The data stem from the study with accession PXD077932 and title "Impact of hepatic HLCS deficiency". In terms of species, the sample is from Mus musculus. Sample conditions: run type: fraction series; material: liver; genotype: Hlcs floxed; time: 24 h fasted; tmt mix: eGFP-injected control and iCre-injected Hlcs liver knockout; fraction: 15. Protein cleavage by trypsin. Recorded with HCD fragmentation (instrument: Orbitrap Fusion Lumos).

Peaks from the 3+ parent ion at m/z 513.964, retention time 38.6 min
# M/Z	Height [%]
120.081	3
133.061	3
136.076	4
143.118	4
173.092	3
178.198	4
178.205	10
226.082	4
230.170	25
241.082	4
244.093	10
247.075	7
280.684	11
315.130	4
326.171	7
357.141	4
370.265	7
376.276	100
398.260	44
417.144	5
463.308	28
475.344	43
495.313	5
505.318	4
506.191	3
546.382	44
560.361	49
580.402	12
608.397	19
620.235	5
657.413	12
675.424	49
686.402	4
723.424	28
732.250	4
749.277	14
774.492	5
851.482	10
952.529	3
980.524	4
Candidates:
  (tmt)-PAPIDQEPSK(tmt), 99%
Molecular formula: C63[13C]8H116N14[15N]2O21
Share of listed intensity explained: 60%
Cleavages seen: 8 of 9
Protein: Serine--tRNA ligase, cytoplasmic (Sars1, P26638)
Residues: 473-482
Neutral mass: 1538.870 Da
Stretches of unproven order: P1-A2
Ion assignments: 376.28 y1, 463.31 y2, 560.36 y3, 280.68 y3²⁺, 398.26 b2, 495.31 b3, 608.40 b4, 723.42 b5, 851.48 b6, 980.52 b7, 370.27 a2, 580.40 a4, 952.53 a7, 244.09 internal-DQ, 326.17 internal-PID, 230.17 cleaved tag